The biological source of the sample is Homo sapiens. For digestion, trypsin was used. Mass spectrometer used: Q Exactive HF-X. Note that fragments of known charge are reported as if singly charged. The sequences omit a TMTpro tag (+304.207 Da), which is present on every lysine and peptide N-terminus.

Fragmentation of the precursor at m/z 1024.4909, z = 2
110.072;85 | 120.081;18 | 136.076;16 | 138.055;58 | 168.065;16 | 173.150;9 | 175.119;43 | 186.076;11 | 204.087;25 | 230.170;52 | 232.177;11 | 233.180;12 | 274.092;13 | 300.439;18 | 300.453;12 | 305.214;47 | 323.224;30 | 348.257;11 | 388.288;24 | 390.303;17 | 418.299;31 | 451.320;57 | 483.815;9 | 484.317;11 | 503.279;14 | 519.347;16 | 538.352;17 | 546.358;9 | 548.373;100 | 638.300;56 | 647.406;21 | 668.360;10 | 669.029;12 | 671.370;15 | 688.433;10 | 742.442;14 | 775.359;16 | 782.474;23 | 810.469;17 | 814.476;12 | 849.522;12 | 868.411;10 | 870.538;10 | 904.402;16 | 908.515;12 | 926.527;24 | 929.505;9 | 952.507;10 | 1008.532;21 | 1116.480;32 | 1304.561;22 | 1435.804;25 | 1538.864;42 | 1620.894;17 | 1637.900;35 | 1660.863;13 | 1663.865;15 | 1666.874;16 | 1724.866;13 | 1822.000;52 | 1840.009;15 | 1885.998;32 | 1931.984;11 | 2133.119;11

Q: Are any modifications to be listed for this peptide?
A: Yes. On the peptide: oxidation on M5, phosphorylation on S8 and oxidation on M10.

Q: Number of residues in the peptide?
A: It contains 12 residues.

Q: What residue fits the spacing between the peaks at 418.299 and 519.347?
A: The match is threonine (T): gap 101.048, residue mass 101.048.

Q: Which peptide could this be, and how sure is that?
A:
1) LTQYM[+15.9949]DGS[+79.9663]GM[+15.9949]PK: 95%

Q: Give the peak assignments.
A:
548.373: y2
451.320: y1
305.214: intact tag
418.299: b1
782.474: a4
1008.532: b6-CH4SO
647.406: b3
390.303: a1
810.469: b4
136.076: imm Y
519.347: b2
688.433: y4-CH4SO

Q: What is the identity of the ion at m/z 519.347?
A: m/z 519.347 is b2: the first 2 residues (LT), charge 1+.

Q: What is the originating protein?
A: Calcium/calmodulin-dependent protein kinase type II subunit delta (CAMK2D, Q13557), residues 434 to 445.